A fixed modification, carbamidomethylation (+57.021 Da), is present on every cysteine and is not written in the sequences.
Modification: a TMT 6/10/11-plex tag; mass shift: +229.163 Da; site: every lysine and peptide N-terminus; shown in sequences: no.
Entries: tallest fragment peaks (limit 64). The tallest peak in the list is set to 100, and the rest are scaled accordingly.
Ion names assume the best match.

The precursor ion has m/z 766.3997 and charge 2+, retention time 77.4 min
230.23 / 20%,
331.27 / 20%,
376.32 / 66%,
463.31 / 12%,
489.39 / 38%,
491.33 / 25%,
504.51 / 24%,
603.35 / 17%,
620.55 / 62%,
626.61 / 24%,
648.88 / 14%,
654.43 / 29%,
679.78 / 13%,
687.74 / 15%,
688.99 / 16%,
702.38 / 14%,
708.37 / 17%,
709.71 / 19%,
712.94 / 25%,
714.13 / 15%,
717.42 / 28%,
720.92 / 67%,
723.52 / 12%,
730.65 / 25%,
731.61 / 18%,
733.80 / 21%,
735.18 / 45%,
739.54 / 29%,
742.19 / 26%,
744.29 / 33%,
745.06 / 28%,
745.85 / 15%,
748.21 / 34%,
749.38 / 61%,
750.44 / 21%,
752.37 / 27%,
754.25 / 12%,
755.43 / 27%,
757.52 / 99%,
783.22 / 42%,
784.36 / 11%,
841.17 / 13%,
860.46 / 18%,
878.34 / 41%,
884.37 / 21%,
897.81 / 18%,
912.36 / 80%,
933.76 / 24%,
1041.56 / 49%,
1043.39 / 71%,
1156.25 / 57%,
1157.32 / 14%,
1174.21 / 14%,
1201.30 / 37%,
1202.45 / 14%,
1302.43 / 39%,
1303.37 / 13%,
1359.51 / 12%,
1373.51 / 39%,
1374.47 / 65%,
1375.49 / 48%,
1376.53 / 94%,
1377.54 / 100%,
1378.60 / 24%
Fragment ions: y1 (376.32), y2 (489.39), y3 (620.55), y4 (749.38), y5 (878.34), y6 (1041.56), y7 (1201.30), b1 (331.27), b2 (491.33), b3 (654.43), b4 (783.22), b5 (912.36), b6 (1043.39), b7 (1156.25), y3-NH3 (603.35), y5-H2O (860.46), a2 (463.31), a5 (884.37), parent-H2O^2+ (757.52), y4 13C (750.44), b4 13C (784.36), b7 13C (1157.32), y7 13C (1202.45)
Top hit: TCYEEMLK, probability 99%
Mods: only the fixed ones
Elemental formula: C61[13C]8H112N12[15N]2O20S2
Precursor error: +1.3 ppm
Matched intensity: 44%
Organism: Homo sapiens
Precursor neutral mass: 1530.785 Da

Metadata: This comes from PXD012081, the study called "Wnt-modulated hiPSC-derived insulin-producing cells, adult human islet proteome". Taxonomy: Homo sapiens. The peptides result from digestion with trypsin. MS instrument: Orbitrap Fusion | fragmentation: CID. Low-resolution MS/MS; allow 0.5 m/z on fragment masses.